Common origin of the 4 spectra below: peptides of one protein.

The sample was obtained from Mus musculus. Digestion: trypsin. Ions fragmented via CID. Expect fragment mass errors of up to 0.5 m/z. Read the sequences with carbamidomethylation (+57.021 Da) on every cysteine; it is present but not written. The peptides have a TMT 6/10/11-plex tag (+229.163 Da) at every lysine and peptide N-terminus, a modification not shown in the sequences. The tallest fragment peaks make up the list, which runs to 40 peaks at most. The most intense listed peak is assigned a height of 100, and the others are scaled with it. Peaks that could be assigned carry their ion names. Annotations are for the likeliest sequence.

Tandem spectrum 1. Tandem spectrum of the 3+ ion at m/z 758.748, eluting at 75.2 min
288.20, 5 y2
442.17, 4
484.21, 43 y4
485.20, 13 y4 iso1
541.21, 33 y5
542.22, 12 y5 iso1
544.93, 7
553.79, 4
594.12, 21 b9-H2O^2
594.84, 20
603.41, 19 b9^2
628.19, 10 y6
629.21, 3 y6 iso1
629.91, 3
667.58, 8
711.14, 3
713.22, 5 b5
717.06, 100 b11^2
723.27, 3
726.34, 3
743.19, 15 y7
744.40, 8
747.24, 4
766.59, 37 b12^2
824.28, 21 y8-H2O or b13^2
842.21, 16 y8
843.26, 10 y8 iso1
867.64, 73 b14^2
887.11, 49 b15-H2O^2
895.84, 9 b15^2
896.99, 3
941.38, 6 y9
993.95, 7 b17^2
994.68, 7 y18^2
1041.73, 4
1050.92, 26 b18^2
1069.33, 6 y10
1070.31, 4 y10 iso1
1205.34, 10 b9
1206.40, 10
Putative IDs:
  GNALQYETVQVVDSGPVLR, confident, 99%

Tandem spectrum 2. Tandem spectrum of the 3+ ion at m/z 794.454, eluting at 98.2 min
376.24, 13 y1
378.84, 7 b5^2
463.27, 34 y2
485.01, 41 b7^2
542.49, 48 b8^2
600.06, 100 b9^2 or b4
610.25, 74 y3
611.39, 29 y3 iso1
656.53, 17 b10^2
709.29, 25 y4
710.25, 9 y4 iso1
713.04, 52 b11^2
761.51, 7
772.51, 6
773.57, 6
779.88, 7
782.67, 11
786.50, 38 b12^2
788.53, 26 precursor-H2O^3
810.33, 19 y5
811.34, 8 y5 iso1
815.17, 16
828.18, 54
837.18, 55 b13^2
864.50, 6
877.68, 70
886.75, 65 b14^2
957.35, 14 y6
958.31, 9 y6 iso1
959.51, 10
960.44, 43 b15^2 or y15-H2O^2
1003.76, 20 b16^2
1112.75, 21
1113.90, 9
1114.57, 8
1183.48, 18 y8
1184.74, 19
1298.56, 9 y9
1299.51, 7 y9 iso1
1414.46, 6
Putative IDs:
  TLGVRPDDDLLFTVFSK, confident, 99%

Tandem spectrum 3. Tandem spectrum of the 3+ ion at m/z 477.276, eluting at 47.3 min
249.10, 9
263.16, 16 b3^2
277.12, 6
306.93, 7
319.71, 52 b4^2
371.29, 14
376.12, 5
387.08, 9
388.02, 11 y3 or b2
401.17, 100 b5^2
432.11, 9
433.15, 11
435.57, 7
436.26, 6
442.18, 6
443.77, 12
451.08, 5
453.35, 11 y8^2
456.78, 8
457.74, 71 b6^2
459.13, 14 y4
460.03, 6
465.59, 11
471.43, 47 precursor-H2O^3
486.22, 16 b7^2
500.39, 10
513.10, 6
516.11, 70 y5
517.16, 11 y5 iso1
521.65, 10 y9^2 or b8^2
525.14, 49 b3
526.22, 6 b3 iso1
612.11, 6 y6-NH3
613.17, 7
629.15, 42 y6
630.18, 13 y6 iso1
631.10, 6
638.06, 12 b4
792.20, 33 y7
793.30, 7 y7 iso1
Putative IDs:
  TGHIYLGAVNR, confident, 99%

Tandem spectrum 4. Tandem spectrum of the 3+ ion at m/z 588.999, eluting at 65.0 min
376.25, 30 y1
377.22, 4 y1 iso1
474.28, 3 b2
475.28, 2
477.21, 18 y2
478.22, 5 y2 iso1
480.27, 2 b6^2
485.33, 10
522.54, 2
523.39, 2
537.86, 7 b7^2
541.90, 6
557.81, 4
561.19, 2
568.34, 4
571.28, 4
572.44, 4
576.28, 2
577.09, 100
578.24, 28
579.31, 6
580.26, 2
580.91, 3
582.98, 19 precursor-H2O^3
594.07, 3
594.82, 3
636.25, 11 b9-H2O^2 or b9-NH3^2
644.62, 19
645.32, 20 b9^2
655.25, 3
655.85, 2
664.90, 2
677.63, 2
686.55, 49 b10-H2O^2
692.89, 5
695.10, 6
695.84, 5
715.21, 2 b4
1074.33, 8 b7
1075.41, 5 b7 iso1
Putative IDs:
  MILQDEDITTK, confident, 99%

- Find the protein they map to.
  Plexin-A4 (Plxna4, Q80UG2).